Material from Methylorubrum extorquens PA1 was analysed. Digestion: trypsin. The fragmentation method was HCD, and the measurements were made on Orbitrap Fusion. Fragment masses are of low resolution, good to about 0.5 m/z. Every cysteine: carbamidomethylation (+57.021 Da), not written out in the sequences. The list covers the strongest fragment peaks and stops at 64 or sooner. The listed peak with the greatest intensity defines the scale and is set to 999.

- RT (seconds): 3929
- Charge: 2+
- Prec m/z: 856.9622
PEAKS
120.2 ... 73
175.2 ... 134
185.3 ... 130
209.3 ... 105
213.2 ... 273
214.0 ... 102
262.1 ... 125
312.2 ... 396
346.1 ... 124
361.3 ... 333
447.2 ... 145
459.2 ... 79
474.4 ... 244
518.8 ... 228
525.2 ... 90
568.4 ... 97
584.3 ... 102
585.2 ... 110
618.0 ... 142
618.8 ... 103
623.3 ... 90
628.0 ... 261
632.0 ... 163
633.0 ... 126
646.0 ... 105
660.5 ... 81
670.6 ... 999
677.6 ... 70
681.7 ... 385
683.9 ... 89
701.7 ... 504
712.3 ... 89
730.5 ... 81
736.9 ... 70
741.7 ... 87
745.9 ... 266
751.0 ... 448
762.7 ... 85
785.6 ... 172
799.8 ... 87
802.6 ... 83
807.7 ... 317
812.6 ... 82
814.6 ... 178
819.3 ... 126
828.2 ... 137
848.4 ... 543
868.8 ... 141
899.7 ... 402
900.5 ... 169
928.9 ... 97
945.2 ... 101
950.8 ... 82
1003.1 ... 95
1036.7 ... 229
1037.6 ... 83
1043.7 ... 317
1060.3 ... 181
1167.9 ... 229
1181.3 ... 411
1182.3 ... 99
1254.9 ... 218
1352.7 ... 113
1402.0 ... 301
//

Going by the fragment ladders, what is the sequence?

The precursor sits at m/z 856.9622 with charge 2+, so the neutral mass is 1711.910 Da.

Series: y; read from: C-terminus; start: water plus a proton (19.018):
y1 175.2: +156.2 = R
y2 262.1: +86.9 = S
y3 361.3: +99.2 = V
y4 474.4: +113.1 = L/I
y6 670.6: +196.2 = maybe P + V; order not shown
y7 785.6: +115.0 = D
y8 899.7: +114.1 = N
y9 1036.7: +137.0 = H
y10 1167.9: +131.2 = M
y11 1254.9: +87.0 = S
y12 1402.0: +147.1 = F
Whole peptide (MH+) minus the last y ion: 310.9 = an unread stretch

b ions: N-terminus first, starting mass one proton (1.007):
b2 213.2: +212.2 = maybe D + P, or L/I + V; order not shown
b3 312.2: +99.0 = V
b4 459.2: +147.0 = F
b6 677.6: +218.4 = maybe A + F, or A + M(+15.99), or M + S; order not shown
b7 814.6: +137.0 = H
b9 1043.7: +229.1 = maybe D + N, or K/Q + T; order not shown
b(n) 1352.7: +309.0 = an unread stretch
Remaining mass between the last b ion and MH+ - H2O: 342.2 = maybe R + W; order not shown

These steps get as far as <gap 212.2>VFSMHND<gap 196.2>LVSR, leaving the gaps open. Leu and Ile weigh the same, so both are written L.

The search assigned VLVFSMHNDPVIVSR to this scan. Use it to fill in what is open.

VL accounts for the 212.2 gap (calc. 212.152).
PV accounts for the 196.2 gap (calc. 196.121).
The whole peptide comes to 1711.908 Da, against 1711.910 measured.

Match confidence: high, 99%
Peak assignments: 175.2 = y1, 262.1 = y2, 361.3 = y3, 474.4 = y4, 670.6 = y6, 785.6 = y7, 899.7 = y8, 1036.7 = y9, 1167.9 = y10, 1254.9 = y11, 628.0 = y11^2, 1402.0 = y12, 701.7 = y12^2, 751.0 = y13^2, 807.7 = y14^2, 213.2 = b2, 312.2 = b3, 459.2 = b4, 677.6 = b6, 814.6 = b7, 1043.7 = b9, 1352.7 = b12, 185.3 = a2, 848.4 = p-18^2, 120.2 = Imm-F, 900.5 = y8+i, 1037.6 = y9+i